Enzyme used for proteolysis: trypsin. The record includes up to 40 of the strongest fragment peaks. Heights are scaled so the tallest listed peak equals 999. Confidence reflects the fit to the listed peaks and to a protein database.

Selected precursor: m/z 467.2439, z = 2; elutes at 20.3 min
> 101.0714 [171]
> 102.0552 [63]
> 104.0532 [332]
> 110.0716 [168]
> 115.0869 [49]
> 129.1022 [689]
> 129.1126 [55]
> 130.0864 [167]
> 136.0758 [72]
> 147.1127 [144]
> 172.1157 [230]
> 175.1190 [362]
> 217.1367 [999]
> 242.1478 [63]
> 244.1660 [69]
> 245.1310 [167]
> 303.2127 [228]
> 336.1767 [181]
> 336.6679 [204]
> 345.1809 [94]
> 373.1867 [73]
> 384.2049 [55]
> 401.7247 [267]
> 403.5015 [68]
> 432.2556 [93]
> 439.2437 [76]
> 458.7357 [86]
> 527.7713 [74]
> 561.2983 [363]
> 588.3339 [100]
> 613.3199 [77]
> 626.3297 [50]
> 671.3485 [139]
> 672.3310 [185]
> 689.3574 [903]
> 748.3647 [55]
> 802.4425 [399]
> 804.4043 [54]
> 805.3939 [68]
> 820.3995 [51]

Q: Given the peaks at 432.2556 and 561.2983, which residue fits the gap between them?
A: The gap equals 129.0427 and corresponds to glutamate (E), which has a residue mass of 129.0426.

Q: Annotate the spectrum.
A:
- 175.1190: y(1)
- 303.2127: y(2)
- 432.2556: y(3)
- 561.2983: y(4)
- 689.3574: y(5)
- 345.1809: y(5) 2+
- 802.4425: y(6)
- 401.7247: y(6) 2+
- 245.1310: b(2)
- 373.1867: b(3)
- 671.3485: y(5)-H2O
- 672.3310: y(5)-NH3
- 336.1767: y(5)-H2O 2+
- 336.6679: y(5)-NH3 2+
- 217.1367: a(2)
- 458.7357: parent-NH3 2+
- 242.1478: internal-LQ
- 101.0714: Imm-Q
- 102.0552: Imm-E
- 104.0532: Imm-M
- 129.1126: Imm-R

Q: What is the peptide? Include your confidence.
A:
  MLQEEKR (firm, 99%)

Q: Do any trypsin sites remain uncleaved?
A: 1, located after K6.

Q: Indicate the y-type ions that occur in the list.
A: y1, y2, y3, y4, y5 and y6.

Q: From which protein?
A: Mitochondrial potassium channel (Ccdc51, Q3URS9), residues 154 to 160.